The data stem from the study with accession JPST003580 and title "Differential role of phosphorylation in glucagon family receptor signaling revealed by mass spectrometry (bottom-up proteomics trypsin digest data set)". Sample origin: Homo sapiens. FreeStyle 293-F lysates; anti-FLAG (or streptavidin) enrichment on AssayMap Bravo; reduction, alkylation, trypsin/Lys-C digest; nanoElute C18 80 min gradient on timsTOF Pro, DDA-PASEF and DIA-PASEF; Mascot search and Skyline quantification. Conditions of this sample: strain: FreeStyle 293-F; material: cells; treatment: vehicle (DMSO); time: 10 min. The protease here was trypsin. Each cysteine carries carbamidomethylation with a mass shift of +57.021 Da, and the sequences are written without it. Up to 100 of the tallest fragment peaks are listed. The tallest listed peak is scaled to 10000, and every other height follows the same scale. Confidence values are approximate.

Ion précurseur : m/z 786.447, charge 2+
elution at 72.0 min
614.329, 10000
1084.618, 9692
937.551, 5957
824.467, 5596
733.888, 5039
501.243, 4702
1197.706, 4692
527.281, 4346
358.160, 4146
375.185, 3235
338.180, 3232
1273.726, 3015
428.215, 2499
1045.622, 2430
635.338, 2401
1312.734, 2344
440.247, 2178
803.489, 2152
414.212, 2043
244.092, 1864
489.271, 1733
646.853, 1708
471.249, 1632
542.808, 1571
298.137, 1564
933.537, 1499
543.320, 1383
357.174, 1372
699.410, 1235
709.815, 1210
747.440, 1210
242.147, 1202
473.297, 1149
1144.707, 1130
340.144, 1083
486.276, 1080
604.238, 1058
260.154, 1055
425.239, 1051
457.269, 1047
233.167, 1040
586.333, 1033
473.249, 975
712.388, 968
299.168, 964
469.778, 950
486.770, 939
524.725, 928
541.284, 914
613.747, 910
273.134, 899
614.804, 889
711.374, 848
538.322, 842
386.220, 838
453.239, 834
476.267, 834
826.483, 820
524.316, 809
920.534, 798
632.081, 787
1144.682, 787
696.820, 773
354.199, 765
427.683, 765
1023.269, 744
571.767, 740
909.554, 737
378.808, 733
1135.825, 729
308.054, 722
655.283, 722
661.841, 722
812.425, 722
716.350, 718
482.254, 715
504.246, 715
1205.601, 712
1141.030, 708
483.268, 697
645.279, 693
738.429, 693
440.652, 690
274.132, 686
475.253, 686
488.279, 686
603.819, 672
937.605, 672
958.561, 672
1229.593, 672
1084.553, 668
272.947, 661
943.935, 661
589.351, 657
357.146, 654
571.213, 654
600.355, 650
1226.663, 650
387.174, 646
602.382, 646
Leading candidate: TVHYLPILFIDQL
Conf.: firm
Elemental formula: C77H118N16O19
Calculated mass: 1570.8759 Da
Cleavages seen: 9 of 12
Organism: Homo sapiens
Precursor neutral mass: 1570.879 Da
Order not fixed by the main ion series: T1-H3, Q12-L13
Fragment annotation: 242.147: y2-H2O, 244.092: DQ internal, 338.180: b3, 357.174: y3-H2O, 358.160: y3-NH3, 375.185: y3, 414.212: HYL internal, 471.249: y4-NH3, 473.249: a4, 488.279: y4, 489.271: LFID internal, 501.243: b4, 504.246: FIDQ internal, 542.808: b9 2+, 586.333: a5, 614.329: b5, 635.338: y5, 699.410: PILFID internal, 711.374: b6, 712.388: b12-NH3 2+, 824.467: b7, 909.554: a8, 937.551: b8, 958.561: y8, 1084.618: b9, 1197.706: b10, 1312.734: b11